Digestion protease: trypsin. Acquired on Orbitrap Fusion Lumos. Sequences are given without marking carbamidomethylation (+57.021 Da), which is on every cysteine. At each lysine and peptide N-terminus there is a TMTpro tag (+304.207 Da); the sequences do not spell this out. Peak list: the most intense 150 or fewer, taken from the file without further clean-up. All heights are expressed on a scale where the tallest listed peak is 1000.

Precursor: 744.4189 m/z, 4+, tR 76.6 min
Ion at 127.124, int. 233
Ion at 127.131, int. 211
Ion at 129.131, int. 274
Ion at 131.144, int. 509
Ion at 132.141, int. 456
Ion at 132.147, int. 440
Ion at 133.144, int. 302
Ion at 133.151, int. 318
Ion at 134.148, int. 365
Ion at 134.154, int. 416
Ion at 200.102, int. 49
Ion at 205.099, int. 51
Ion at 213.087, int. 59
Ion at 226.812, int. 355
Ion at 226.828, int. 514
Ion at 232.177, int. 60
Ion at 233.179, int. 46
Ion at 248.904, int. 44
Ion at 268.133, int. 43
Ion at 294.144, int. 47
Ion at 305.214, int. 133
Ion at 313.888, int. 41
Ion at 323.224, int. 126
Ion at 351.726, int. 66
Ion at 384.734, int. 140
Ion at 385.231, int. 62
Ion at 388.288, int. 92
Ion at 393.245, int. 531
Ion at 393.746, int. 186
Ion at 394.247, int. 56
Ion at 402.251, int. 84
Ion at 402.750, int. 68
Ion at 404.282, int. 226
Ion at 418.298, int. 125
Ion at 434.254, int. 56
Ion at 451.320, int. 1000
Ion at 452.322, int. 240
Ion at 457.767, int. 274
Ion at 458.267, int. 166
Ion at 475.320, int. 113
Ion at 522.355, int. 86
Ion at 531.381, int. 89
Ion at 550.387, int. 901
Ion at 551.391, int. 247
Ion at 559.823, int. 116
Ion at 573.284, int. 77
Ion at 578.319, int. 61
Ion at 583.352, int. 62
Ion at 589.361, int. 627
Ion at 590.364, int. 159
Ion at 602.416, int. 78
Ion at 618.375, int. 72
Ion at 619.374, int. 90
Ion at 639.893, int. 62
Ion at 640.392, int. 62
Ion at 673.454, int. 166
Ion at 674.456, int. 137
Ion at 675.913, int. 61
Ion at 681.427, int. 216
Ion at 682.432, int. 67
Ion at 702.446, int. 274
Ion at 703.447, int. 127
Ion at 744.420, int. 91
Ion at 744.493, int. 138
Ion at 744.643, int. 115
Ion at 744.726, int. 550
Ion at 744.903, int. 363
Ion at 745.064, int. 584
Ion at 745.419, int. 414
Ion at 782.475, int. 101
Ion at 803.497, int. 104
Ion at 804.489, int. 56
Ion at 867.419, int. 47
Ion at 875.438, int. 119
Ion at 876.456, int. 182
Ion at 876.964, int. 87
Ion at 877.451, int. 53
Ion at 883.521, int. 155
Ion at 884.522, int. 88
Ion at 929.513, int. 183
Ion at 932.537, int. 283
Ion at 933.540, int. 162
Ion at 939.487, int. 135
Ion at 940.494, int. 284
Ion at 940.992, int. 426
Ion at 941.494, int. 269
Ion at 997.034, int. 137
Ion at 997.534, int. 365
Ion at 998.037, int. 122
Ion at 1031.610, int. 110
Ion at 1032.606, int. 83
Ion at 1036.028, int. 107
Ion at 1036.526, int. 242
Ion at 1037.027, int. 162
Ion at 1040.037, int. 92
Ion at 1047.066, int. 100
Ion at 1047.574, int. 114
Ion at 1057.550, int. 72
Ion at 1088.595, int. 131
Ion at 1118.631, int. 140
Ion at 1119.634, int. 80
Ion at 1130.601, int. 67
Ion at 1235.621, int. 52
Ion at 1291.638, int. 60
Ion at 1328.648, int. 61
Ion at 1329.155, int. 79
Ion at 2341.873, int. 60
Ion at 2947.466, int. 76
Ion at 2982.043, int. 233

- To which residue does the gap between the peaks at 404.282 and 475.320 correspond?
  A difference of 71.038 is observed; it matches alanine (A), residue mass 71.037.

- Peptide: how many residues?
  It has 22 residues.

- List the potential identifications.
  VANLTEVSPGINHDQIVTTMVK (confidence 99%)

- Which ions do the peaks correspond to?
  m/z 127.12: reporter ion
m/z 127.13: reporter ion
m/z 129.13: reporter ion
m/z 131.14: reporter ion
m/z 132.14: reporter ion
m/z 132.15: reporter ion
m/z 133.14: reporter ion
m/z 133.15: reporter ion
m/z 134.15: reporter ion
m/z 134.15: reporter ion
m/z 305.21: cleaved tag
m/z 404.28: b1
m/z 451.32: y1
m/z 452.32: y1 13C
m/z 475.32: b2
m/z 550.39: y2
m/z 551.39: y2 13C
m/z 589.36: b3
m/z 590.36: b3 13C
m/z 681.43: y3
m/z 682.43: y3 13C
m/z 702.45: b4
m/z 703.45: b4 13C
m/z 744.42: precursor^4
m/z 782.48: y4
m/z 803.50: b5
m/z 876.46: b14^2
m/z 876.96: b14^2 13C
m/z 883.52: y5
m/z 884.52: y5 13C
m/z 932.54: b6
m/z 933.54: b6 13C
m/z 940.49: b15^2
m/z 940.99: b15^2 13C
m/z 941.49: b15^2 13C2
m/z 997.03: b16^2
m/z 1031.61: b7
m/z 1032.61: b7 13C
m/z 1118.63: b8
m/z 1119.63: b8 13C

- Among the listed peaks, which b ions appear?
  b1, b2, b3, b4, b5, b6, b7, b8, b14, b15 and b16.